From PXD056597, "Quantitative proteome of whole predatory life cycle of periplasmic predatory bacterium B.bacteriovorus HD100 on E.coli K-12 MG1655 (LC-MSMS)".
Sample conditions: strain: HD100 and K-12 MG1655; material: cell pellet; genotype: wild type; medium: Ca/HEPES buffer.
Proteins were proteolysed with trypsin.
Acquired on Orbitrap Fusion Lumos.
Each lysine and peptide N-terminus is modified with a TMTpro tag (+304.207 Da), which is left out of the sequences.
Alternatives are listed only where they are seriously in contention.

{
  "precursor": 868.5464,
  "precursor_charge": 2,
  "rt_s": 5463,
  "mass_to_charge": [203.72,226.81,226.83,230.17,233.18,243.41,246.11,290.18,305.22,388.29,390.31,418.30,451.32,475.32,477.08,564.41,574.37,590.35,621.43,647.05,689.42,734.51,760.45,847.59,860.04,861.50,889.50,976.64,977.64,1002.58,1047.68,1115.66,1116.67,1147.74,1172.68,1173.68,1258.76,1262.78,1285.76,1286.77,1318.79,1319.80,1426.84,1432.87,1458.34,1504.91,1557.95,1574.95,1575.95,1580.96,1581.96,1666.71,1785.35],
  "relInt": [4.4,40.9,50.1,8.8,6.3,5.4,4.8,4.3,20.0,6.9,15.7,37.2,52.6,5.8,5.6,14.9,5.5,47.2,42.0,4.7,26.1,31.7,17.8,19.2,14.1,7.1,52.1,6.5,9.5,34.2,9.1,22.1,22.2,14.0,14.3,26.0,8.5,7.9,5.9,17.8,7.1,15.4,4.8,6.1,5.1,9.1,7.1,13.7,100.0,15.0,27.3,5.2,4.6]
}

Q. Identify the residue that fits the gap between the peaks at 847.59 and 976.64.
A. The difference is 129.05, which corresponds to glutamate (E), residue mass 129.04.

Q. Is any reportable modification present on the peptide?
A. The answer is no.

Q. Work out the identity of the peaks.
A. 305.22: tag ion, 390.31: a1, 418.30: b1, 451.32: y1, 475.32: b2, 564.41: y2, 590.35: b3, 621.43: y3, 689.42: b4, 734.51: y4, 760.45: b5, 847.59: y5, 860.04: precursor-NH3(2+), 861.50: a6, 889.50: b6, 976.64: y6, 1002.58: b7, 1047.68: y7, 1115.66: b8, 1116.67: b8 iso1, 1172.68: b9, 1285.76: b10, 1318.79: y10

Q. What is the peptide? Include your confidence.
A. IGDVAEILGIK
Match confidence: near certain